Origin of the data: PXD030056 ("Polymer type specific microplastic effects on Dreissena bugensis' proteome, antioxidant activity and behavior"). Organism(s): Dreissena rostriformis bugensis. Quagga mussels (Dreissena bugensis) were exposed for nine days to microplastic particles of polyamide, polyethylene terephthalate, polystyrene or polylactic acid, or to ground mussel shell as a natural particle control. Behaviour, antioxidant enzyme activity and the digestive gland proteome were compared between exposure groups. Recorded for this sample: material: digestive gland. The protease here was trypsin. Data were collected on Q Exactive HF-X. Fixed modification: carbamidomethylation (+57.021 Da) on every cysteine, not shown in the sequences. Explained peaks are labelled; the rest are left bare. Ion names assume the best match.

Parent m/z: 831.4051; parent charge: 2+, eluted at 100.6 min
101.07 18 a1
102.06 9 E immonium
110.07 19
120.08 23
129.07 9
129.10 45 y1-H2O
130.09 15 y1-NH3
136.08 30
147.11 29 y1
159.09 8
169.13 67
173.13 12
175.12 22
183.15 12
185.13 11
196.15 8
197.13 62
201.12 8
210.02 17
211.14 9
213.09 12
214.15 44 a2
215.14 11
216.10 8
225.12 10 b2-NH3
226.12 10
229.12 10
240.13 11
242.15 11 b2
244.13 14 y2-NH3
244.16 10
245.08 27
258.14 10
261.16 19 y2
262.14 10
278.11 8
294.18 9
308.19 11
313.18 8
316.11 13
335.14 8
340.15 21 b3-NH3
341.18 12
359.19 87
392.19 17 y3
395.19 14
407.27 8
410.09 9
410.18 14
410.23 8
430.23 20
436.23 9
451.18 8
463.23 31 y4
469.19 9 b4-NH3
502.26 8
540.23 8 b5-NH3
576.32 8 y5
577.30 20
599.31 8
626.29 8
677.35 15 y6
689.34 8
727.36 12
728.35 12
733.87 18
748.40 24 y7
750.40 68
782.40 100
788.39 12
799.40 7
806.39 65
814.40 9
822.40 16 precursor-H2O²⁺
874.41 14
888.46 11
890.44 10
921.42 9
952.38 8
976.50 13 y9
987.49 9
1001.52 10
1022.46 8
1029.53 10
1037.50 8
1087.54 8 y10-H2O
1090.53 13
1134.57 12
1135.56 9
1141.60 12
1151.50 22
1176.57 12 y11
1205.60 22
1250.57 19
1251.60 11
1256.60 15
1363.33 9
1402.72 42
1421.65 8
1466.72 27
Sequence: QIDEAEEVATIAMNK
Estimated probability: 99%
Lower-ranked matches: none
Modified residues: none
Monoisotopic mass: 1660.7978 Da
Mass error: -1.3 ppm
Explained intensity: 23%
Cleavages seen: 10 of 14
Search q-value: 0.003
Protein match: Paramyosin (DPMN_112278, A0A9D4QQI0)
Neutral mass: 1660.796 Da
Order not fixed by the main ion series: Q1-I2, D3-E4, A5-E6, E7-V8